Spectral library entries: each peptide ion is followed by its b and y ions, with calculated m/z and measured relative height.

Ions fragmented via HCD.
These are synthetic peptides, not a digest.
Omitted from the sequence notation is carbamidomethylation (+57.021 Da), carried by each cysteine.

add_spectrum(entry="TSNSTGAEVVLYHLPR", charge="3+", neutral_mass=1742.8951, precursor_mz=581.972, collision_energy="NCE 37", moz=np.array([798.462, 685.378, 897.531, 522.315, 272.172, 189.087, 996.599, 385.256, 1125.641, 1253.700, 175.119, 261.661, 627.354, 343.193, 449.269, 399.735, 498.803, 1196.679, 303.130, 563.324, 598.843, 677.878, 1354.748, 390.162, 721.394, 748.311, 1441.780]), rel_int=np.array([100, 99, 91, 73, 68, 44, 43, 41, 26, 23, 17, 17, 17, 13, 12, 10, 9, 8, 7, 7, 6, 5, 4, 3, 3, 2, 1]), ann=["y6", "y5", "y7", "y4", "y2", "b2", "y8", "y3", "y9", "y11", "y1", "y4^2", "y11^2", "y5^2", "y7^2", "y6^2", "y8^2", "y10", "b3", "y9^2", "y10^2", "y12^2", "y12", "b4", "y13^2", "b8", "y13"])

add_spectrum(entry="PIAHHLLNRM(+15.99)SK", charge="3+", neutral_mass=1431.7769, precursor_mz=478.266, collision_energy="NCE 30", moz=np.array([611.827, 668.369, 507.779, 576.309, 278.653, 764.408, 211.144, 147.113, 335.195, 556.299, 651.324, 877.492, 1014.551, 419.240, 439.250, 282.181, 391.737, 669.383]), rel_int=np.array([100, 51, 41, 39, 22, 22, 19, 15, 14, 14, 12, 12, 12, 5, 5, 3, 3, 3]), ann=["y10^2", "y11^2", "y8^2", "y9^2", "b5^2", "y6", "b2", "y1", "b6^2", "b5", "y5", "y7", "y8", "b4", "y7^2", "b3", "b7^2", "b6"])

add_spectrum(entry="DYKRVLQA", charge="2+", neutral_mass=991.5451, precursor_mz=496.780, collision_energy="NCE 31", moz=np.array([439.266, 714.462, 775.446, 586.367, 218.114, 357.735, 452.256, 662.362, 279.098, 563.294, 388.227, 331.198, 331.685, 903.505]), rel_int=np.array([100, 38, 34, 25, 22, 21, 21, 12, 11, 10, 8, 4, 3, 2]), ann=["y7^2", "y6", "b6", "y5", "y2", "y6^2", "b7^2", "b5", "b2", "b4", "b6^2", "y3", "b5^2", "b7"])

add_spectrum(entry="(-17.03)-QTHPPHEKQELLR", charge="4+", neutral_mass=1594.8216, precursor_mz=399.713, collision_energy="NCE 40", moz=np.array([288.203, 175.119, 350.146, 401.287, 530.330, 526.796, 658.388, 915.526, 786.483, 341.159, 447.199, 575.322, 213.087, 681.310, 405.680, 810.353, 1052.585, 351.533, 383.884, 469.728, 201.147, 393.745, 416.235, 533.757, 598.278, 623.849]), rel_int=np.array([100, 94, 67, 54, 33, 21, 18, 18, 14, 8, 8, 7, 5, 4, 3, 3, 3, 2, 2, 2, 1, 1, 1, 1, 1, 1]), ann=["y2", "y1", "b3", "y3", "y4", "y8^2", "y5", "y7", "y6", "b6^2", "b4", "y9^2", "b2", "b6", "b7^2", "b7", "y8", "y8^3", "y9^3", "b8^2", "y3^2", "y6^2", "y10^3", "b9^2", "b10^2", "y10^2"])

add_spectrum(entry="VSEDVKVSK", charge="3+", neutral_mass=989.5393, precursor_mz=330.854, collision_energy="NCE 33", moz=np.array([234.145, 333.213, 461.308, 675.404, 147.113, 187.108, 560.377, 280.692, 658.341, 338.205, 431.177, 446.243, 804.446, 402.727, 231.158]), rel_int=np.array([100, 88, 70, 70, 45, 41, 35, 15, 12, 9, 9, 9, 8, 4, 2]), ann=["y2", "y3", "y4", "y6", "y1", "b2", "y5", "y5^2", "b6", "y6^2", "b4", "y8^2", "y7", "y7^2", "y4^2"])

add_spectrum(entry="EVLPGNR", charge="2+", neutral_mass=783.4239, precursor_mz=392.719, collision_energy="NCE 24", moz=np.array([443.236, 222.122, 556.320, 229.118, 278.664, 346.183, 175.119, 342.202]), rel_int=np.array([100, 51, 23, 22, 11, 8, 2, 1]), ann=["y4", "y4^2", "y5", "b2", "y5^2", "y3", "y1", "b3"])

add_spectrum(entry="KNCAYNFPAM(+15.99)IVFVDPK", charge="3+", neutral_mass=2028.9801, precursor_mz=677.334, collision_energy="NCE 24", moz=np.array([566.807, 898.388, 244.166, 704.398, 751.319, 605.329, 817.482, 1132.607, 964.517, 607.260, 640.341, 1035.554, 449.697, 663.802, 147.113, 713.336, 482.762, 359.193, 533.742, 637.276, 786.871, 498.224, 1213.513, 376.163]), rel_int=np.array([100, 72, 65, 52, 37, 35, 35, 34, 32, 28, 28, 24, 23, 22, 14, 14, 8, 7, 7, 6, 6, 5, 5, 4]), ann=["y10^2", "b7", "y2", "y6", "b6", "y5", "y7", "y10", "y8", "b10^2", "y11^2", "y9", "b7^2", "b11^2", "y1", "b12^2", "y8^2", "y3", "b9^2", "b5", "b13^2", "b8^2", "b10", "b6^2"])

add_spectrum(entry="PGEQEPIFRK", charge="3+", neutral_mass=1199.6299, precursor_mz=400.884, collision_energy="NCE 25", moz=np.array([450.282, 330.713, 541.225, 660.419, 412.183, 552.296, 563.366, 284.124, 638.278, 155.081, 225.645, 303.214, 459.264, 523.785, 527.769, 147.113, 789.462]), rel_int=np.array([100, 93, 74, 69, 59, 46, 34, 16, 10, 7, 4, 4, 4, 4, 4, 3, 3]), ann=["y3", "y5^2", "b5", "y5", "b4", "y9^2", "y4", "b3", "b6", "b2", "y3^2", "y2", "y7^2", "y8^2", "b9^2", "y1", "y6"])

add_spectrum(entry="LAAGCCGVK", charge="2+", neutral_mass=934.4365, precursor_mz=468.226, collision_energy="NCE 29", moz=np.array([751.323, 822.360, 185.128, 680.285, 376.165, 623.264, 463.233, 256.166, 147.113, 411.683, 303.203, 340.646, 312.136]), rel_int=np.array([100, 45, 41, 35, 9, 7, 5, 4, 3, 3, 2, 2, 1]), ann=["y7", "y8", "b2", "y6", "y7^2", "y5", "y4", "b3", "y1", "y8^2", "y3", "y6^2", "y5^2"])

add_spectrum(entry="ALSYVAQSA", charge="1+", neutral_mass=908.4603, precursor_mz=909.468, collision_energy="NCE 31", moz=np.array([272.160, 185.128, 435.224, 534.292, 305.146, 605.329, 376.183, 177.087]), rel_int=np.array([100, 82, 70, 58, 44, 28, 25, 12]), ann=["b3", "b2", "b4", "b5", "y3", "b6", "y4", "y2"])

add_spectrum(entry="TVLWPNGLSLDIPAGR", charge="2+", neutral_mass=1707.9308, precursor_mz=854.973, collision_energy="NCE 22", moz=np.array([1209.659, 500.287, 698.373, 605.333, 314.207, 400.230, 754.915, 828.457, 1309.715, 201.123, 513.314, 1395.738, 881.488, 998.563, 597.340, 628.341, 1112.606, 1196.631, 968.520]), rel_int=np.array([100, 51, 44, 41, 35, 29, 23, 11, 10, 9, 6, 6, 5, 4, 3, 3, 3, 2, 1]), ann=["y12", "b4", "y13^2", "y12^2", "b3", "y4", "y14^2", "y8", "b12", "b2", "y5", "y13", "b8", "y10", "b5", "y6", "y11", "b11", "b9"])

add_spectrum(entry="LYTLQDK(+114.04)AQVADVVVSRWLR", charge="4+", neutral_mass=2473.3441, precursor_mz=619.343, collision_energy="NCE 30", moz=np.array([600.846, 650.380, 619.345, 733.406, 714.410, 749.928, 928.510, 277.155, 507.814, 699.724, 565.327, 787.761, 992.540, 870.997, 662.029, 378.202, 175.119, 581.000, 458.280, 1049.082, 288.203, 474.282, 491.286, 588.306, 976.510]), rel_int=np.array([100, 98, 84, 81, 74, 65, 50, 37, 32, 32, 30, 27, 26, 25, 20, 19, 11, 9, 5, 4, 3, 3, 3, 3, 3]), ann=["y10^2", "y11^2", "b5", "y18^3", "y12^2", "y13^2", "y15^2", "b2", "y8^2", "y17^3", "y9^2", "y19^3", "y16^2", "y14^2", "y16^3", "b3", "y1", "y14^3", "y7^2", "y17^2", "y2", "y3", "b4", "b9^2", "b7"])

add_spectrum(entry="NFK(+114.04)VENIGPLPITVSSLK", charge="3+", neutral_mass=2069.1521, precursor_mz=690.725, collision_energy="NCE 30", moz=np.array([844.514, 422.761, 1054.651, 1111.672, 634.377, 1016.516, 504.257, 262.119, 747.461, 434.261, 957.598, 533.329, 846.410, 959.495, 527.829, 603.325, 732.367, 905.028, 147.113, 347.229, 479.303, 508.762, 556.340, 557.288, 1226.653, 260.197, 423.709, 480.251]), rel_int=np.array([100, 33, 24, 21, 20, 11, 9, 7, 7, 6, 6, 5, 5, 5, 4, 4, 4, 3, 2, 2, 2, 2, 2, 2, 2, 1, 1, 1]), ann=["y8", "y8^2", "y10", "y11", "y6", "b8", "b3", "b2", "y7", "y4", "y9", "y5", "b6", "b7", "y10^2", "b4", "b5", "y16^2", "y1", "y3", "y9^2", "b8^2", "y11^2", "b9^2", "b10", "y2", "b6^2", "b7^2"])